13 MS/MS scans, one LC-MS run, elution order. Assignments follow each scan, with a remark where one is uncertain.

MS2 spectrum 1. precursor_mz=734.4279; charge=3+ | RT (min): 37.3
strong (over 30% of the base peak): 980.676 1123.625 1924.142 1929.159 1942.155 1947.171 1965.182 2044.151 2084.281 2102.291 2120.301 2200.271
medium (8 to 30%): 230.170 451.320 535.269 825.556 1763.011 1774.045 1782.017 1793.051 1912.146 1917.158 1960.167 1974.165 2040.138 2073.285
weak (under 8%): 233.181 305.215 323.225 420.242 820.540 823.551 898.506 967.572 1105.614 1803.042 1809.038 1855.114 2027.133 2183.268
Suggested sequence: [TMTpro]-DDK[TMTpro]SS[Phospho]PK[TMTpro]K[TMTpro]
Probability correct: 0.60
Close rivals: something else [0.40]
Identified fragments:
305.215,intact tag
420.242,b1
451.320,y1
535.269,b2
967.572,b3
980.676,y3
1123.625,b5-H3PO4

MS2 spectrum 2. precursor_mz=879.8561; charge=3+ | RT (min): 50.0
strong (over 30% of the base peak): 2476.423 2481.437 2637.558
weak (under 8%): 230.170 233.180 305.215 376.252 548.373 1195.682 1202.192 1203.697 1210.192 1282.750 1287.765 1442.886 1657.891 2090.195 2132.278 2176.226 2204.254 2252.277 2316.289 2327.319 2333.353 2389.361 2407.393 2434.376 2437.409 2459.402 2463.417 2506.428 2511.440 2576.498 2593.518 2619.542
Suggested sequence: not identified

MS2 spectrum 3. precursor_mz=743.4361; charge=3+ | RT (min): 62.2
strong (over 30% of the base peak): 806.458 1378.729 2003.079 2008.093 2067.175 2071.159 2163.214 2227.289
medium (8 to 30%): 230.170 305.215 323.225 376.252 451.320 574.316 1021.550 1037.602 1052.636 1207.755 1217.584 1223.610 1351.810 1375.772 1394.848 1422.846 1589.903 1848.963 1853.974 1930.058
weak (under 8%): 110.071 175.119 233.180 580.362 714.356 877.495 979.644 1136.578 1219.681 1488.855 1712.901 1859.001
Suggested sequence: [TMTpro]-LK[TMTpro]ELN[Deamidated]GSAPEEK[TMTpro]
Probability correct: 0.99
Close rivals: nothing close
Identified fragments:
305.215,intact tag
451.320,y1
580.362,y2
806.458,y4
877.495,y5
979.644,b3
1021.550,y7
1136.578,y8
1207.755,b5
1351.810,b7
1394.848,a8
1422.846,b8

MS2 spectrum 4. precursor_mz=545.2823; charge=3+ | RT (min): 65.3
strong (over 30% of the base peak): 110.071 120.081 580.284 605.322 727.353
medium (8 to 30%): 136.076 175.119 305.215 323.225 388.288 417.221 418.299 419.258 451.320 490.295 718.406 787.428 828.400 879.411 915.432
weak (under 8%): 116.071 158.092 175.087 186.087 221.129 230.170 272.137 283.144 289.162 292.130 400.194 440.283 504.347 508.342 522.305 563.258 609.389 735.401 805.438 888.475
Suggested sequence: [TMTpro]-NADLSTFYQNR with an M+1 precursor
Probability correct: 0.99
Close rivals: nothing close
Identified fragments:
120.081,immonium F
136.076,immonium Y
158.092,y1-NH3
175.119,y1
272.137,y2-NH3
289.162,y2
292.130,int YQ
305.215,intact tag
400.194,y3-NH3
417.221,y3
419.258,b1
490.295,b2
563.258,y4-NH3
580.284,y4
605.322,b3
718.406,b4
727.353,y5
787.428,b5-H2O
805.438,b5
828.400,y6
888.475,b6-H2O
915.432,y7

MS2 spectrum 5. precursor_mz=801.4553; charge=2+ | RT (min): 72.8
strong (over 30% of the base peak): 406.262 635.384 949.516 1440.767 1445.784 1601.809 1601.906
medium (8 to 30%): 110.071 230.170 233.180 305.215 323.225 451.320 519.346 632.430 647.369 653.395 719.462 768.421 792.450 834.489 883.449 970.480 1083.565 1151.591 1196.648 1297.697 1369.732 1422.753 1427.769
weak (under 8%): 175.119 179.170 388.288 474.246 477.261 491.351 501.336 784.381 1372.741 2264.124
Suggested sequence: [TMTpro]-TILSDDW[Oxidation]K[TMTpro]
Probability correct: 0.90
Close rivals: nothing close
Identified fragments:
305.215,intact tag
406.262,b1
451.320,y1
491.351,a2
501.336,b2-H2O
519.346,b2
632.430,b3
635.384,y2-H2O
653.395,y2
719.462,b4
768.421,y3
792.450,prec-H2O²⁺
834.489,b5
883.449,y4
949.516,b6
970.480,y5
1083.565,y6
1151.591,b7
1196.648,y7
1601.906,prec

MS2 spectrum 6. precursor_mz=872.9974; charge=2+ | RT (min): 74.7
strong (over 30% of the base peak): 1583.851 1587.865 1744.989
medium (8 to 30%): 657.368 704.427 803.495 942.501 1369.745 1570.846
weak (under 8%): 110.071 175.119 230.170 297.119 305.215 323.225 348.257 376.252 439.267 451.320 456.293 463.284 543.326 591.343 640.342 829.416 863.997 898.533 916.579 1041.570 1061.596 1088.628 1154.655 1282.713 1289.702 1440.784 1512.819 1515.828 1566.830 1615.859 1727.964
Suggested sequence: [TMTpro]-ASQLVLGDNSPALR
Probability correct: 0.99
Close rivals: nothing close
Identified fragments:
175.119,y1
305.215,intact tag
348.257,a1
376.252,b1
439.267,y4-NH3
456.293,y4
463.284,b2
543.326,y5
591.343,b3
640.342,y6-NH3
657.368,y6
704.427,b4
803.495,b5
829.416,y8
863.997,prec-H2O²⁺
916.579,b6
942.501,y9
1041.570,y10
1088.628,b8
1154.655,y11
1282.713,y12
1289.702,b10
1369.745,y13
1744.989,prec

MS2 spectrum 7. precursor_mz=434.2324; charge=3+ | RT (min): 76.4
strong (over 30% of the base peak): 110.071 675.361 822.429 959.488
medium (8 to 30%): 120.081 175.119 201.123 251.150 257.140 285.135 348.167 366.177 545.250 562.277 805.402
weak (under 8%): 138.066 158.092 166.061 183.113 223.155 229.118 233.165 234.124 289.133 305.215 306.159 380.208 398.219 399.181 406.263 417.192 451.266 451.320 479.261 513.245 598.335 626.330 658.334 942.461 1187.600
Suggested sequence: IDLHFLQQMR
Probability correct: 0.99
Close rivals: nothing close
Identified fragments:
110.071,immonium H
120.081,immonium F
158.092,y1-NH3
175.119,y1
201.123,a2
223.155,int LH-CO
229.118,b2
251.150,int LH
257.140,int HF-CO
285.135,int HF
289.133,y2-NH3
306.159,y2
366.177,int DLH
398.219,int LHF
417.192,y3-NH3
451.266,a4
479.261,b4
513.245,int DLHF
545.250,y4-NH3
562.277,y4
598.335,a5
626.330,b5
658.334,y5-NH3
675.361,y5
805.402,y6-NH3
822.429,y6
942.461,y7-NH3
959.488,y7
1187.600,y9

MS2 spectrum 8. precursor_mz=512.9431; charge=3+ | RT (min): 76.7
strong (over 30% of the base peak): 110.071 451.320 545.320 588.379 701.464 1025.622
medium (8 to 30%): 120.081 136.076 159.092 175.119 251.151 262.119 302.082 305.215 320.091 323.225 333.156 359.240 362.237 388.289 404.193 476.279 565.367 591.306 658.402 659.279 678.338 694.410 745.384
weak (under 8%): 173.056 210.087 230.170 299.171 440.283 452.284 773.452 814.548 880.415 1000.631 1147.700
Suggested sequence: [TMTpro]-GNN[Deamidated]SSNIWALR
Probability correct: 0.95
Close rivals: nothing close
Identified fragments:
159.092,immonium W
175.119,y1
305.215,intact tag
359.240,y3
362.237,b1
476.279,b2
545.320,y4
591.306,b3
658.402,y5
678.338,b4

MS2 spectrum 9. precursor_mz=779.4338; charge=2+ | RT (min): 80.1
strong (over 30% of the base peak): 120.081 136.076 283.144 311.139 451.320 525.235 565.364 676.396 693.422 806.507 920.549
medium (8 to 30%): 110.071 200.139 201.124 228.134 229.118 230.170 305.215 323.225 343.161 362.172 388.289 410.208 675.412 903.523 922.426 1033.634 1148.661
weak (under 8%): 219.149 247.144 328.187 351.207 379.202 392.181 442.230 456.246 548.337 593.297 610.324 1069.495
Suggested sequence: YFVDINIQNK[TMTpro]
Probability correct: 0.99
Close rivals: nothing close
Identified fragments:
120.081,immonium F
136.076,immonium Y
200.139,int IN-CO
201.124,int DI-CO
219.149,int FV-CO
228.134,int IN
229.118,int DI
247.144,int FV
283.144,a2
305.215,intact tag
311.139,b2
328.187,int VDI
343.161,int DIN
362.172,int FVD
410.208,b3
442.230,int VDIN
451.320,y1
456.246,int DINI
525.235,b4
548.337,y2-NH3
565.364,y2
675.412,y3-H2O
676.396,y3-NH3
693.422,y3
806.507,y4
903.523,y5-NH3
920.549,y5
1033.634,y6
1148.661,y7

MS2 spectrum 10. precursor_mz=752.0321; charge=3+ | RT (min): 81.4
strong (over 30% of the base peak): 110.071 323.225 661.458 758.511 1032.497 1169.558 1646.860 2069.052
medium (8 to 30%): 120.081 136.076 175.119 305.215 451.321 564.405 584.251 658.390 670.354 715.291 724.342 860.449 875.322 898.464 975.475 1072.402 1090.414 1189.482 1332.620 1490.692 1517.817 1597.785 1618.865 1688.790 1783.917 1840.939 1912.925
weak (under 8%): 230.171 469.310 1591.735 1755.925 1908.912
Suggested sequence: HTVMDMC[Carbamidomethyl]SQVFC[Carbamidomethyl]PPLK[TMTpro]
Probability correct: 0.99
Close rivals: nothing close
Identified fragments:
110.071,immonium H
120.081,immonium F
305.215,intact tag
451.321,y1
564.405,y2
584.251,b5
661.458,y3
715.291,b6
758.511,y4
875.322,b7
1072.402,b9-H2O
1090.414,b9
1189.482,b10

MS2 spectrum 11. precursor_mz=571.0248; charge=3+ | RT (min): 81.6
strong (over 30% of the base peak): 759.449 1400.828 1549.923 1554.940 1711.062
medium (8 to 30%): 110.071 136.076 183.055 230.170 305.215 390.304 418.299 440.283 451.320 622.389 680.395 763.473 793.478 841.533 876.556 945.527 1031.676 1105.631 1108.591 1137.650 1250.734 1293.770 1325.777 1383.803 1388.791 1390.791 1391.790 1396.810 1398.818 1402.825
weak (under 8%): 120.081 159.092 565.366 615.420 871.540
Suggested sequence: VK[TMTpro]SVVTLDGGK[TMTpro]
Probability correct: 0.75
Close rivals: something else [0.25]
Identified fragments:
305.215,intact tag
451.320,y1
565.366,y3
680.395,y4
793.478,y5
1031.676,b7
1711.062,prec

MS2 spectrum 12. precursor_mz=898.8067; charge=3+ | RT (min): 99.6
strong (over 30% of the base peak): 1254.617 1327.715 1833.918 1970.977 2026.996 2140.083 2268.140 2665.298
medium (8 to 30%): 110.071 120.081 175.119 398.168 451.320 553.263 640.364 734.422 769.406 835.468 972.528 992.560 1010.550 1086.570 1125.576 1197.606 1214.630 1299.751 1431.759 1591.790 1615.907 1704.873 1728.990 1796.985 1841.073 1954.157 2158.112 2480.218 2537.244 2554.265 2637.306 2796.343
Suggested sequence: [TMTpro]-FTSEQIDEILQNHTEIVFAR
Probability correct: 0.99
Close rivals: nothing close
Identified fragments:
110.071,immonium H
120.081,immonium F
175.119,y1
640.364,b3
734.422,y6
769.406,b4
835.468,y7
972.528,y8
1010.550,b6
1086.570,y9
1125.576,b7
1197.606,y10-NH3
1214.630,y10
1254.617,b8
1327.715,y11
1704.873,b12-H2O

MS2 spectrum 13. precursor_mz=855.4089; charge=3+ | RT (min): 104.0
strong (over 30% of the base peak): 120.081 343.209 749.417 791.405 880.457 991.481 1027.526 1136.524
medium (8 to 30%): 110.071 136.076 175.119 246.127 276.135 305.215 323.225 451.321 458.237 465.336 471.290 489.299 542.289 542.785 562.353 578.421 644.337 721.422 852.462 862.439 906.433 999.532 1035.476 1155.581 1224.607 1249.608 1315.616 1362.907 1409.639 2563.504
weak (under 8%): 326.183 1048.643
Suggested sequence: [TMTpro]-PSPYMFQC[Carbamidomethyl]ITEDFSVDPAR
Probability correct: 0.99
Close rivals: nothing close
Identified fragments:
120.081,immonium F
136.076,immonium Y
175.119,y1
276.135,int FQ
305.215,intact tag
326.183,y3-NH3
343.209,y3
458.237,y4
471.290,b2-H2O
489.299,b2
644.337,y6
721.422,a4
749.417,b4
791.405,y7
852.462,a5
862.439,b5-H2O
880.457,b5
906.433,y8
999.532,a6
1027.526,b6
1035.476,y9
1136.524,y10
1155.581,b7
1249.608,y11
1315.616,b8
1409.639,y12

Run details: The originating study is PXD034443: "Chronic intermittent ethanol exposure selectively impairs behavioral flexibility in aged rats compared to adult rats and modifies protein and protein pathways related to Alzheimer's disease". The sample was obtained from Rattus norvegicus. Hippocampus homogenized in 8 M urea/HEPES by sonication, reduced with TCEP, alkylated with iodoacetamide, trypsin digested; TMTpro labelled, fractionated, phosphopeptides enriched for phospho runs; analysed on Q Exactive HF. Conditions of this sample: material: hippocampus; time: young adult (8 weeks old at start); tmt mix: ethanol gavage and water gavage rats; fraction: 3. Proteolytic enzyme: trypsin. The spectra were recorded on Q Exactive HF.